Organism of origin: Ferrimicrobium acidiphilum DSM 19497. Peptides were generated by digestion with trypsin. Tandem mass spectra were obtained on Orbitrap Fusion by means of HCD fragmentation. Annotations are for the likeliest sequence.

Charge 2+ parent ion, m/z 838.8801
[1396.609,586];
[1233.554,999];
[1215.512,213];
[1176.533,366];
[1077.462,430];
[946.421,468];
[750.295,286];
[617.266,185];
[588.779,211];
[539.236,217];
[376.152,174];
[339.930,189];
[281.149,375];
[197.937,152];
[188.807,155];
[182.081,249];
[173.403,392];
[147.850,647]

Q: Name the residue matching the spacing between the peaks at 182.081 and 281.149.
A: Spacing 99.068 -> valine (V), residue mass 99.068.

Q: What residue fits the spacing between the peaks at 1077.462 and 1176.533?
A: Here the gap is 99.071, a match for valine (V) with its residue mass of 99.068.

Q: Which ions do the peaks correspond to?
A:
* 182.081 = y1 +Y
* 281.149 = y2 +V
* 750.295 = b7
* 946.421 = b9 +PV
* 1077.462 = b10 +M
* 1176.533 = b11 +V
* 1233.554 = b12 +G
* 1396.609 = b13 +Y
* 376.152 = PYD internal

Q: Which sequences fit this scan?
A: TGEPYDSPVMVGYVY
Certainty: 99%
Also possible: none close

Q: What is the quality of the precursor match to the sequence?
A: Referenced to the computed m/z of 838.8793, the error is +1.0 ppm.

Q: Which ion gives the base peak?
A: Peak at m/z 1233.554, assigned b12: the first 12 residues (TGEPYDSPVMVG), charge 1+.

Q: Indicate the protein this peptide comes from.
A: DNA-directed RNA polymerase subunit beta (rpoB, A0A0D8FWV3), residues 1014 to 1028.